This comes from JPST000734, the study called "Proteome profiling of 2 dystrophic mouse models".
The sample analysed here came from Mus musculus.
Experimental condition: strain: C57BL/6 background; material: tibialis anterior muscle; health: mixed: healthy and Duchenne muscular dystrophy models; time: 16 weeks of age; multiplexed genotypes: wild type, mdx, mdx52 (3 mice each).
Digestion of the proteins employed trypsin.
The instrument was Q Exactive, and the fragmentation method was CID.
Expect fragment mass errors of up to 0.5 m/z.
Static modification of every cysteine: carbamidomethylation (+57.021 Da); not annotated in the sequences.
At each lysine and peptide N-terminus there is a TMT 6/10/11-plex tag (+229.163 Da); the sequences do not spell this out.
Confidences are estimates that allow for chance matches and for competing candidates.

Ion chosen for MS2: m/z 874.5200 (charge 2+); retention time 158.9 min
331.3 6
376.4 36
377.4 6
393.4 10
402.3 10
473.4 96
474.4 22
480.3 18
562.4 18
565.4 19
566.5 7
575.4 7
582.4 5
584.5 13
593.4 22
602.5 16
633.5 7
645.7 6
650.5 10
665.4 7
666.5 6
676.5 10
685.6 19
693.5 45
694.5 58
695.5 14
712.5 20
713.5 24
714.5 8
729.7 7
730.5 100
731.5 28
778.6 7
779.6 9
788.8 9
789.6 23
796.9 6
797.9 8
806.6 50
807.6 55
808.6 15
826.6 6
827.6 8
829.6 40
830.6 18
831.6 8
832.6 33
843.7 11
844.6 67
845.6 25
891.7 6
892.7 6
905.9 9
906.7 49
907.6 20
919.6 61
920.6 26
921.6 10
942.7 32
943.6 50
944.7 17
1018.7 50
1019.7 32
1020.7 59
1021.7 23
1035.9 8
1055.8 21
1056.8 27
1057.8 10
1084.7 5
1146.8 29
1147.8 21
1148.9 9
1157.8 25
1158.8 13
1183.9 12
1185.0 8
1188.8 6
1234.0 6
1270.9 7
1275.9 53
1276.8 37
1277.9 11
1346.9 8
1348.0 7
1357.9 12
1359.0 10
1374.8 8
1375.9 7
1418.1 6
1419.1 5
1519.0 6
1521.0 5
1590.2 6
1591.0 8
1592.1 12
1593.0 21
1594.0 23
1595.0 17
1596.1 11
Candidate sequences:
1. TAYQLLVQEPK | very strong, 99%
Bond coverage: 10 of 10
From protein: non-specific serine/threonine protein kinase (Obscn, E9QQ96)
Location: 783-793
Protein's organism: Mus musculus
Precursor neutral mass: 1747.025 Da
Order not shown by the fragments: none
Peak identities: y4 (730.5); y2 (473.4); b6 (919.6); b9 (1275.9); b7 (1018.7); b5 (806.6); b4 (693.5); y5 (829.6); b9 13C (1276.8); y1 (376.4); b7 13C (1019.7); y6 (942.7); b8 (1146.8); y4 13C (731.5); b6 13C (920.6); y4-NH3 (713.5); b5-NH3 (789.6); y2 13C (474.4); y7 (1055.8); b8 13C (1147.8); y4-H2O (712.5); b3 (565.4); y5 13C (830.6); y3 (602.5); y3-H2O (584.5); y8 (1183.9); b2 (402.3); b4-NH3 (676.5); y9 (1346.9); y8 13C (1185.0); y4-NH3 13C (714.5); b3 13C (566.5); a4 (665.4); a5 (778.6); y9 13C (1348.0); b1 (331.3); y1 13C (377.4); a6 (891.7)